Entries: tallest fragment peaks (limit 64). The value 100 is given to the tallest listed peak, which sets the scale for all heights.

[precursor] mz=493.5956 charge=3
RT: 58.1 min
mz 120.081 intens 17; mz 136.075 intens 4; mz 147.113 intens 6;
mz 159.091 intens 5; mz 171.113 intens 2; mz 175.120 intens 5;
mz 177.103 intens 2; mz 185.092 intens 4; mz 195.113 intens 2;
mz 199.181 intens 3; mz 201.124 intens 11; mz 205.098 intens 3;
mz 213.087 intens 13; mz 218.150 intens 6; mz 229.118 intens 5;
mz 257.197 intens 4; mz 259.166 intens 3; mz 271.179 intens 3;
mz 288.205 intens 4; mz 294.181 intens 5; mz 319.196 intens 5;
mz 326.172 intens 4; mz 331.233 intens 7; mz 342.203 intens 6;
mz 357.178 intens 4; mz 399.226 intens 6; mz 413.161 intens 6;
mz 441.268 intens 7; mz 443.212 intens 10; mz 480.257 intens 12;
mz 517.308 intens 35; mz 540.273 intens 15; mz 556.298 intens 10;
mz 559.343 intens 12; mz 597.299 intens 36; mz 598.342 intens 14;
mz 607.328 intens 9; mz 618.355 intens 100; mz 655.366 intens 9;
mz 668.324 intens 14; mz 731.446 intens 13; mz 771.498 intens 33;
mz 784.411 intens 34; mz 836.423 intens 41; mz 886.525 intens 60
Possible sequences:
#1 DILLGAEVAYDTAK (almost certain, 99%)
Calculated mass: 1477.7664 Da; Mass error: -1.0 ppm; Intensity explained: 9%; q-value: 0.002; Source protein: Uncharacterized protein (CHLRE_01g013700v5, A8HPF4); Residues the ladder does not order: D1-I2, L4-V8, A9-D11
What each peak is: 147.113 = y(1) +K, 218.150 = y(2) +A, 319.196 = y(3) +T, 668.324 = y(6) +AYD, 229.118 = b(2) +DI, 342.203 = b(3) +L, 201.124 = a(2), 136.075 = imm(Y)

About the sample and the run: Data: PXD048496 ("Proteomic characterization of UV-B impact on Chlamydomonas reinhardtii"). Sample organism: Chlamydomonas reinhardtii. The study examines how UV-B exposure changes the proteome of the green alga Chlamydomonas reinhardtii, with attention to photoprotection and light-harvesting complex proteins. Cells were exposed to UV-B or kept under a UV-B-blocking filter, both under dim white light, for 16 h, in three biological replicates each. The sample: material: cells, membrane-enriched pellet; treatment: control (UV-B blocked); time: 16 h; medium: High Salt Medium. Digest: trypsin. Source instrument: Q Exactive HF.